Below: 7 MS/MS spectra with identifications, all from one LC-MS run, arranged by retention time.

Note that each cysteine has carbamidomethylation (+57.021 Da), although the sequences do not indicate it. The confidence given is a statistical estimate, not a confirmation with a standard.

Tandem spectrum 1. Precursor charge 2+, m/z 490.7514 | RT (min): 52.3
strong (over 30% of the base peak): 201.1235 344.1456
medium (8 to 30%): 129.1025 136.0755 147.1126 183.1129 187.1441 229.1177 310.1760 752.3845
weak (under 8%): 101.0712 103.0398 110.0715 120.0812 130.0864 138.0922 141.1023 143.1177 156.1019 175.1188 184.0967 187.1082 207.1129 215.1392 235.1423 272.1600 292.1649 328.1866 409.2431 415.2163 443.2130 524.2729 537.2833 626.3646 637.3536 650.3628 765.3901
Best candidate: DLDLDVYK (99%)
Assignments: 129.1025 y1-18, 130.0864 y1-17, 136.0755 Imm-Y, 147.1126 y1, 201.1235 a2, 229.1177 b2, 292.1649 y2-18, 310.1760 y2, 328.1866 int LDV, 344.1456 b3, 409.2431 y3, 443.2130 int DLDV, 524.2729 y4, 637.3536 y5, 752.3845 y6

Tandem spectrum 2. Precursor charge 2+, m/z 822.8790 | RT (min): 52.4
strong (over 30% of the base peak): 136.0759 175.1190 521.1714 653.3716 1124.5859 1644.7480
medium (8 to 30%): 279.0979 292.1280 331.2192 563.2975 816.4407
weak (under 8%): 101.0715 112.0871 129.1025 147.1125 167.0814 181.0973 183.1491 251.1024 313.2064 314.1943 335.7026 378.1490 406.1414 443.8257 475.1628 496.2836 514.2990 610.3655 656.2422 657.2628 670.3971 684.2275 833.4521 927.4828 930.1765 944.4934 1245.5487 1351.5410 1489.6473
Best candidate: [Gln->pyro-Glu]-QMYDYQYPIERR (99%)
Assignments: 101.0715 Imm-Q, 112.0871 Imm-R-17, 136.0759 Imm-Y, 175.1190 y1, 251.1024 int YD-28, 279.0979 int YD, 292.1280 int YQ, 313.2064 y2-18, 314.1943 y2-17, 331.2192 y2, 378.1490 a3, 406.1414 b3, 496.2836 int PIER, 521.1714 b4, 653.3716 y5-17, 670.3971 y5, 684.2275 b5, 816.4407 y6-17, 833.4521 y6, 944.4934 y7-17, 1124.5859 y8, 1644.7480 precursor

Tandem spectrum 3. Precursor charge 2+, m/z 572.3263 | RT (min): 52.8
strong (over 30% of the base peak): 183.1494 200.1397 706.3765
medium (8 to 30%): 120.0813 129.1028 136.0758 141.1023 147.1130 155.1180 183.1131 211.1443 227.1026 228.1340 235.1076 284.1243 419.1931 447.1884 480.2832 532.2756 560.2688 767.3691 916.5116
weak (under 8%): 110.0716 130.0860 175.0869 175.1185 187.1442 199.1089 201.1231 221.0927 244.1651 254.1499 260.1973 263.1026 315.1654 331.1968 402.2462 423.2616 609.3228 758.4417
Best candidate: NIPIPEGYLK (99%)
Assignments: 129.1028 y1-18, 130.0860 y1-17, 136.0758 Imm-Y, 147.1130 y1, 183.1494 int IP-28, 199.1089 int PE-28, 200.1397 a2, 211.1443 int IP, 221.0927 int GY, 227.1026 int PE, 228.1340 b2, 260.1973 y2, 284.1243 int PEG, 423.2616 y3, 447.1884 int PEGY, 480.2832 y4, 560.2688 int PEGYL, 609.3228 y5, 706.3765 y6, 916.5116 y8

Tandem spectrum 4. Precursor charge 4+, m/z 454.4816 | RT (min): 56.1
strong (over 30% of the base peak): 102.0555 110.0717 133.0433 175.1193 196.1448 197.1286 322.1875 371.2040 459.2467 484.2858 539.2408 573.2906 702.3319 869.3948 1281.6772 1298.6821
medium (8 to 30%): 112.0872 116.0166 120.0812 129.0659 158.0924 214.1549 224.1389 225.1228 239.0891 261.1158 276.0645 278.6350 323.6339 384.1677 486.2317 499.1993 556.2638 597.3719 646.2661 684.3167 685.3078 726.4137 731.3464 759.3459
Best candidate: QLCDVRDLLENHFR (90%)
Assignments: 102.0555 Imm-E, 110.0717 Imm-H, 112.0872 Imm-R-17, 120.0812 Imm-F, 133.0433 Imm-C(cam), 158.0924 y1-17, 175.1193 y1, 214.1549 a2, 224.1389 b2-18, 225.1228 b2-17, 276.0645 int CD, 278.6350 y4-17^2, 322.1875 y2, 371.2040 int DVR, 384.1677 b3-18, 459.2467 y3, 484.2858 int VRDL, 486.2317 int DVRD, 499.1993 b4-18, 556.2638 y4-17, 573.2906 y4, 684.3167 y5-18, 685.3078 y5-17, 702.3319 y5, 869.3948 b7-18, 1281.6772 y10-17

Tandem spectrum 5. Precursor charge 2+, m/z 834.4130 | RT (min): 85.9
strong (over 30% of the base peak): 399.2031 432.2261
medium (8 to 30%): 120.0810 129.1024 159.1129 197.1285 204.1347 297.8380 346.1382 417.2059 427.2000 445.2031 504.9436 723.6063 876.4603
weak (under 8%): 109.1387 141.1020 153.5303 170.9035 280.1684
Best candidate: [Gln->pyro-Glu]-QFSVEAFPVTFPMGK (90%)
Assignments: 120.0810 Imm-F, 129.1024 y1-18, 197.1285 int PV, 204.1347 y2, 346.1382 b3, 427.2000 b4-18, 432.2261 y4, 445.2031 b4, 876.4603 y8

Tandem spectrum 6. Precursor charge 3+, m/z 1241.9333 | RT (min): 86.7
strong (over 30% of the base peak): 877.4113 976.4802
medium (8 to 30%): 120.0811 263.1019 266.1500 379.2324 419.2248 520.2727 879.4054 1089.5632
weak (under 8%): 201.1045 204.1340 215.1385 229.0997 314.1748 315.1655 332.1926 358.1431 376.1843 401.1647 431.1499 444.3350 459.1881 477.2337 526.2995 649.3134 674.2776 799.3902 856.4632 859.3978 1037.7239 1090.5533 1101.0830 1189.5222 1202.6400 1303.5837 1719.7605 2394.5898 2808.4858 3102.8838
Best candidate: FDLTPPALFTGDNM[Oxidation]EISNNDIEALIVPMETSQGK (90%)
Assignments: 120.0811 Imm-F, 201.1045 int PM-28, 204.1340 y2, 215.1385 int LT, 229.0997 int PM, 263.1019 b2, 266.1500 int PPA, 315.1655 y3-17, 332.1926 y3, 358.1431 int PME, 376.1843 b3, 379.2324 int PPAL, 419.2248 y4, 431.1499 int SNND, 459.1881 int PMET, 477.2337 b4, 520.2727 y5, 526.2995 int PPALF, 649.3134 y6, 674.2776 int PMETSQ, 859.3978 y8-18, 877.4113 y8, 976.4802 y9, 1089.5632 y10, 1202.6400 y11

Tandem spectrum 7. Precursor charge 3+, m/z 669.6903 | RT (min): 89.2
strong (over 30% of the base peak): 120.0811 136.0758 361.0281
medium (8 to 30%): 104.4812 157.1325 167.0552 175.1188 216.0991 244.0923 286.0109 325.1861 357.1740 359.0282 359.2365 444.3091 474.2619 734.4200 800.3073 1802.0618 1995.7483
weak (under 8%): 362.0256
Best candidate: NELLNEAALYAAFLDIAR (90%)
Assignments: 120.0811 Imm-F, 136.0758 Imm-Y, 175.1188 y1, 216.0991 a2, 244.0923 b2, 357.1740 b3, 359.2365 y3, 474.2619 y4, 734.4200 y6

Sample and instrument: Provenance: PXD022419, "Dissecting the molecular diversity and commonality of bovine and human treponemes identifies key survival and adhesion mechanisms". The sample: material: cell pellet. Digestion: trypsin. Note that the instrument was Q Exactive.